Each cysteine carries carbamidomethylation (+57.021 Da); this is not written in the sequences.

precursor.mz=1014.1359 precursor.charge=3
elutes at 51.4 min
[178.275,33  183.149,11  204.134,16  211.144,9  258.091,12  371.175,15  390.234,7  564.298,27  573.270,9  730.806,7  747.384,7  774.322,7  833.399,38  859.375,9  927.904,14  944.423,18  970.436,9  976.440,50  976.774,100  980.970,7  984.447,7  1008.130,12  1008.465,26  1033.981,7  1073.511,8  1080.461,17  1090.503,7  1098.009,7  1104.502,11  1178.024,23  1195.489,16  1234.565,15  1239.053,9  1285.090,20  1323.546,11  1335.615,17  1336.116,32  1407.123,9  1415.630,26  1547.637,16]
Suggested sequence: LPCTTLCQVLHAVSHQDSCPGDSSSVGK
Estimated confidence: 99%
Explained intensity: 91% | Cleavages seen: 20 of 27 | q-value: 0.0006 | Measured neutral mass: 3039.386 Da | Stretches of unproven order: A12-V13, S18-C19, P20-D22, S25-V26, G27-K28
Marked peaks:
[178.275,33[unknown]  183.149,11[a2]  204.134,16[y2]  211.144,9[b2]  258.091,12[int(PC)]  371.175,15[b3]  390.234,7[y4]  564.298,27[y6]  573.270,9[b5]  730.806,7[y14 2+]  747.384,7[b13 2+]  774.322,7[y15 2+]  833.399,38[y9]  859.375,9[y17 2+]  927.904,14[y18 2+]  944.423,18[unknown]  970.436,9[unknown]  976.440,50[y27 3+]  976.774,100[y27 3+ isotope]  980.970,7[b17 2+]  984.447,7[y19 2+]  1008.130,12[parent-H2O 3+]  1008.465,26[parent-NH3 3+]  1033.981,7[y20 2+]  1073.511,8[b9]  1080.461,17[y11]  1090.503,7[unknown]  1098.009,7[y21 2+]  1104.502,11[b19 2+]  1178.024,23[y22 2+]  1195.489,16[y12]  1234.565,15[y23 2+]  1239.053,9[b22 2+]  1285.090,20[y24 2+]  1323.546,11[y13]  1335.615,17[y25 2+]  1336.116,32[y25 2+ isotope]  1407.123,9[y26-NH3 2+]  1415.630,26[y26 2+]  1547.637,16[y15]]

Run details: Proteolytic enzyme: trypsin. The instrument was Orbitrap Fusion Lumos.